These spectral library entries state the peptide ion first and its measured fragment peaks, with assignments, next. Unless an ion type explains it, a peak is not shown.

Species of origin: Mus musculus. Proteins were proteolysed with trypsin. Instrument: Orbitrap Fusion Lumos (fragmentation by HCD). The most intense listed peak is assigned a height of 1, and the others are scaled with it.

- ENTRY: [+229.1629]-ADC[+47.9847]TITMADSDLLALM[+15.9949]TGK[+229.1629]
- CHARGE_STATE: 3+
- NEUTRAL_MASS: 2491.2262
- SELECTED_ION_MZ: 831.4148
230.170 : 0.31 "intact tag"
318.112 : 0.11 "internal-MAD"
376.275 : 0.56 "y1"
389.130 : 0.19 "internal-ADSD"
416.234 : 0.29 "b2"
419.159 : 0.12 "internal-TMAD"
433.297 : 0.74 "y2"
534.345 : 0.99 "y3"
567.228 : 0.18 "b3"
617.382 : 0.77 "y4-CH4SO"
650.265 : 0.45 "b4-H2O"
668.276 : 0.59 "b4"
681.380 : 0.47 "y4"
730.466 : 0.53 "y5-CH4SO"
763.349 : 0.48 "b5-H2O"
781.360 : 0.14 "b5"
794.464 : 0.29 "y5"
801.503 : 0.55 "y6-CH4SO"
864.396 : 1.00 "b6-H2O"
865.501 : 0.40 "y6"
882.407 : 0.38 "b6"
914.586 : 0.20 "y7-CH4SO"
995.437 : 0.20 "b7-H2O"
Probability: 0.90

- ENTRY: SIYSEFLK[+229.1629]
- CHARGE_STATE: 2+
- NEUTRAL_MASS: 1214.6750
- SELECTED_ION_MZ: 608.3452
120.081 : 0.08 "imm(F)"
136.076 : 0.92 "imm(Y)"
173.128 : 0.97 "a2"
189.087 : 0.04 "internal-SE-CO"
199.071 : 0.05 "internal-SE-H2O"
201.123 : 0.31 "b2"
217.082 : 0.10 "internal-SE"
223.108 : 0.12 "internal-YS-CO"
230.170 : 0.25 "intact tag"
233.092 : 0.16 "internal-YS-H2O"
251.103 : 0.12 "internal-YS"
346.140 : 0.03 "internal-SEF-H2O"
346.176 : 0.03 "b3-H2O"
362.135 : 0.11 "internal-YSE-H2O"
364.150 : 0.07 "internal-SEF"
364.187 : 0.05 "b3"
376.276 : 1.00 "y1"
380.145 : 0.04 "internal-YSE"
433.208 : 0.03 "b4-H2O"
489.360 : 0.76 "y2"
636.428 : 0.84 "y3"
747.460 : 0.11 "y4-H2O"
765.470 : 0.34 "y4"
834.491 : 0.05 "y5-H2O"
852.502 : 0.61 "y5"
997.555 : 0.04 "y6-H2O"
1015.565 : 0.24 "y6"
Probability: 0.99

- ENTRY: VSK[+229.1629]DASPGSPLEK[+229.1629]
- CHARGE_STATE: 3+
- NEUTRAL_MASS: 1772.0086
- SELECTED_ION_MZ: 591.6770
155.081 : 0.19 "internal-PG"
157.097 : 0.07 "internal-SP-CO"
183.149 : 0.21 "internal-PL-CO"
185.092 : 0.07 "internal-SP"
211.144 : 0.10 "internal-PL"
224.103 : 0.09 "internal-SPG-H2O"
230.170 : 0.43 "intact tag"
242.113 : 0.23 "internal-SPG"
358.232 : 0.21 "y4++"
376.276 : 0.55 "y1"
445.297 : 0.07 "internal-SK[+229.1629]"
473.292 : 0.08 "internal-K[+229.1629]D"
487.308 : 0.09 "y2-H2O"
505.319 : 0.88 "y2"
560.326 : 0.24 "internal-SK[+229.1629]D"
618.403 : 0.54 "y3"
631.361 : 0.16 "internal-SK[+229.1629]DA"
659.393 : 0.36 "b4"
702.435 : 0.09 "a5"
715.455 : 1.00 "y4"
730.430 : 0.22 "b5"
789.467 : 0.28 "a6"
799.451 : 0.13 "b6-H2O"
802.487 : 0.10 "y5"
817.462 : 0.44 "b6"
859.508 : 0.21 "y6"
956.561 : 0.18 "y7"
Probability: 0.99

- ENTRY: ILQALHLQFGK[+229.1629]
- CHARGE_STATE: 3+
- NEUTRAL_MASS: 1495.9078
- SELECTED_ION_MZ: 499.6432
120.081 : 0.09 "imm(F)"
199.181 : 0.45 "a2"
200.103 : 0.10 "internal-QA"
223.155 : 0.27 "internal-LH-CO"
227.175 : 0.09 "b2"
230.170 : 0.29 "intact tag"
242.150 : 0.20 "internal-LQ"
251.150 : 0.37 "internal-LH"
313.187 : 0.25 "internal-LQA"
322.188 : 0.23 "internal-ALH"
364.234 : 0.07 "internal-LHL"
376.276 : 0.26 "y1"
379.209 : 0.07 "internal-HLQ"
433.297 : 0.67 "y2"
450.246 : 0.10 "internal-QALH"
479.788 : 0.20 "y6++"
580.366 : 0.91 "y3"
627.365 : 0.09 "y9-NH3++"
690.414 : 0.13 "y4-H2O"
691.397 : 0.38 "y4-NH3"
708.424 : 1.00 "y4"
821.508 : 0.84 "y5"
958.567 : 0.26 "y6"
Probability: 0.99